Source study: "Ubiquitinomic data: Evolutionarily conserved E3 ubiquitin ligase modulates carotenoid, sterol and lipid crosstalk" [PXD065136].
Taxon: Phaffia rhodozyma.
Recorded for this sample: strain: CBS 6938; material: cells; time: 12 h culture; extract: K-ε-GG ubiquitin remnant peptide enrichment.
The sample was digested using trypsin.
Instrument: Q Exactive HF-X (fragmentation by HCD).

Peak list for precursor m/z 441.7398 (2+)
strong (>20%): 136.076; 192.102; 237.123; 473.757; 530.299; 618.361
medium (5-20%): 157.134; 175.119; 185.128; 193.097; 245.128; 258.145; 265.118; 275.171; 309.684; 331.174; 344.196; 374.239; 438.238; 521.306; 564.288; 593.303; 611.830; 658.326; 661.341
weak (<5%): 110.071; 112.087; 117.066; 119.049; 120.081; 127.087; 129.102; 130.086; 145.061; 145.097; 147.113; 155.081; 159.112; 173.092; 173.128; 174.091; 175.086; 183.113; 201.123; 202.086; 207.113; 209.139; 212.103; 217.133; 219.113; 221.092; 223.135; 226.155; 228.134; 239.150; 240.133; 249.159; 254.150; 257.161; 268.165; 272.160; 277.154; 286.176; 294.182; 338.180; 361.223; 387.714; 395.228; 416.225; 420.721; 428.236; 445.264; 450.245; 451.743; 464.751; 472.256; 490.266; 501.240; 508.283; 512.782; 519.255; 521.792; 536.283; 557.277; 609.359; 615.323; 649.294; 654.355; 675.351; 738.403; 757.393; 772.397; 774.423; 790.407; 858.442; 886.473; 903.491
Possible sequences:
#1 YTPFVQK	0.99
Modifications: none; Formula: C43H63N9O11; Backbone bonds with an ion: 5 of 6; Precursor neutral mass: 881.465 Da; Stretches of unproven order: Y1-T2
Annotation: 237.123: a(2), 136.076: Imm-Y, 618.361: y(5), 265.118: b(2), 309.684: y(5)++, 521.306: y(4), 374.239: y(3), 258.145: y(2)-NH3, 275.171: y(2), 344.196: int. PFV, 147.113: y(1), 129.102: y(1)-H2O, 472.256: int. PFVQ, 257.161: y(2)-H2O, 120.081: Imm-F, 130.086: y(1)-NH3